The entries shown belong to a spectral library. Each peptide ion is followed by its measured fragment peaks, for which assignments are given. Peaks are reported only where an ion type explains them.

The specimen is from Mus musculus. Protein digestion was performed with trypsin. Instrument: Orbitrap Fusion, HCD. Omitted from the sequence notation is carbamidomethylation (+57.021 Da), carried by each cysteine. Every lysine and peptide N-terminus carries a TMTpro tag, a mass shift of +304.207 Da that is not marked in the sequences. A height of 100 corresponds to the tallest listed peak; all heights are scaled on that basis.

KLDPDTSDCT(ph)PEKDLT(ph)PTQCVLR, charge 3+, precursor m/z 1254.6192
175.119/24 = y1
305.215/10 = tag ion
483.318/40 = b3++
547.306/10 = y4
737.519/10 = b1
740.907/14 = b8++
855.450/10 = y7-H2O
873.463/100 = y7
922.006/45 = y13-H3PO4++
956.501/9 = y8-H3PO4
965.627/90 = b3
971.001/16 = y13++
1069.582/19 = y9-H3PO4
1167.572/8 = y9
1168.575/8 = y9 isotope
1177.713/8 = b5
1221.956/33 = prec-H3PO4+++
1248.962/9 = prec-NH3+++
1282.590/8 = y10
1396.201/11 = b16-H3PO4++
1480.804/15 = b8
1723.880/26 = b10-H3PO4
1842.983/8 = y13-H3PO4
Confidence in the match: 0.98

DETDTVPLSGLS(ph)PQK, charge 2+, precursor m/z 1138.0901
305.215/25 = tag ion
420.243/30 = b1
451.319/52 = y1
549.285/9 = b2
676.432/77 = y3
745.453/17 = y4-H3PO4
765.360/39 = b4
848.394/14 = b5-H2O
866.407/39 = b5
915.558/18 = y6-H3PO4
937.484/24 = a6
947.471/39 = b6-H2O
965.476/100 = b6
1002.594/23 = y7-H3PO4
1089.101/97 = prec-H3PO4++
1175.614/12 = b8
1212.727/96 = y9-H3PO4
1262.646/9 = b9
1501.763/11 = b12-H3PO4
Confidence in the match: 0.99

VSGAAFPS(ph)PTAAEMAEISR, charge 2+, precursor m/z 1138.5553
175.119/9 = y1
305.215/13 = tag ion
375.236/8 = y3
376.289/13 = a1
404.283/51 = b1
491.316/14 = b2
548.338/11 = b3
591.380/13 = a4
619.373/24 = b4
662.420/6 = a5
690.411/66 = b5
706.359/11 = y6
809.485/16 = a6
837.478/83 = b6
906.439/14 = y8
977.477/10 = y9
1003.556/18 = b8-H3PO4
1089.563/100 = prec-H3PO4++
1130.045/5 = prec-NH3++
1175.572/59 = y11
1341.646/76 = y13-H3PO4
1439.624/8 = y13
1488.713/11 = y14-H3PO4
1559.745/5 = y15-H3PO4
1560.755/8 = y15-H3PO4 isotope
1630.783/5 = y16-H3PO4
1687.818/5 = y17-H3PO4
1688.820/10 = y17-H3PO4 isotope
1774.841/14 = y18-H3PO4
Confidence in the match: 0.99

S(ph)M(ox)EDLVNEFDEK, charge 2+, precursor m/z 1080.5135
305.215/33 = tag ion
451.320/45 = y1
521.272/7 = b2-H3PO4
562.358/6 = y2-H2O
580.364/52 = y2
650.319/6 = b3-H3PO4
695.392/21 = y3
765.345/15 = b4-H3PO4
842.459/24 = y4
878.423/12 = b5-H3PO4
971.504/16 = y5
977.495/19 = b6-H3PO4
1031.520/100 = prec-H3PO4++
1075.472/7 = b6
1085.543/35 = y6
1184.612/13 = y7
1297.697/27 = y8
Confidence in the match: 0.99

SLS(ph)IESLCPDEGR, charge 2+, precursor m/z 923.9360
175.118/6 = y1
232.141/11 = y2
305.215/3 = tag ion
343.174/4 = y3-H2O
361.183/29 = y3
392.247/11 = b1
476.209/3 = y4
477.335/3 = a2
505.332/4 = b2
573.264/8 = y5
574.354/9 = b3-H3PO4
687.433/6 = b4-H3PO4
733.298/6 = y6
816.481/3 = b5-H3PO4
874.944/100 = prec-H3PO4++
933.411/10 = y8
1016.592/4 = b7-H3PO4
1062.453/5 = y9
1175.535/7 = y10
1325.518/4 = y11-NH3
1357.632/4 = y12-H3PO4
1388.699/3 = b10-H3PO4
Confidence in the match: 0.99